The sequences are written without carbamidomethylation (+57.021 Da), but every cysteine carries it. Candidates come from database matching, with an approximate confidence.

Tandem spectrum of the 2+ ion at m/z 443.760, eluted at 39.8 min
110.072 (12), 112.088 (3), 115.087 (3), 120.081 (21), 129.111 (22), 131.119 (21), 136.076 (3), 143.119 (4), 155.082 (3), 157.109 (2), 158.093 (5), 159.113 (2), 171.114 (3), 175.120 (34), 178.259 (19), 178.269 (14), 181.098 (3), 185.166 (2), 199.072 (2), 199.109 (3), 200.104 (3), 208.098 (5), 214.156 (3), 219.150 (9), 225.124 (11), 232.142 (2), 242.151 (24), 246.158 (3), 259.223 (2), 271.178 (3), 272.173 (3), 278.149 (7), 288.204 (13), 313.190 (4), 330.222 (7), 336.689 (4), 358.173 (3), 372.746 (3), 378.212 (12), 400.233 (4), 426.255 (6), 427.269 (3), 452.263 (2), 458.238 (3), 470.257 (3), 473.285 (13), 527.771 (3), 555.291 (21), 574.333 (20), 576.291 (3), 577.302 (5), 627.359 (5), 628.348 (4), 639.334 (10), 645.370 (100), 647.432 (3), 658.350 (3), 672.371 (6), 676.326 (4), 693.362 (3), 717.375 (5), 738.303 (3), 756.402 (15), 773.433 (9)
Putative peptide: LQATGQLR
Reliability: very strong
Next best: none found
Formula: C37H67N13O12
Calculated monoisotopic mass: 885.5032 Da
Matched intensity: 51%
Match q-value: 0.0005
Source protein: Probable L-iditol 2-dehydrogenase protein (RHE_CH02965, Q2K604)
Residues: 6-13
Precursor neutral mass: 885.505 Da
Annotated peaks:
y1 175.12
y2 288.20
y4 473.29
y5 574.33
y6 645.37
y7 773.43
b2 242.15
b3 313.19
y1-H2O 157.11
y1-NH3 158.09
y2-NH3 271.18
y6-H2O 627.36
y6-NH3 628.35
y7-NH3 756.40
y7-H2O 2+ 378.21
b2-NH3 225.12
a2 214.16
internal-QA 200.10
internal-QATG 358.17
imm(R-NH3) 112.09

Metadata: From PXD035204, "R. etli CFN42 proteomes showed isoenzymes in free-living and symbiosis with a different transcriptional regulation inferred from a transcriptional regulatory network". Sample: Rhizobium etli CFN 42. Experimental condition: strain: CFN42; material: bacteroids from root nodules; setting: symbiosis with Phaseolus vulgaris; time: 18 days post-inoculation. The protein sample was treated with trypsin for digestion. How were the spectra acquired? On LTQ, using HCD.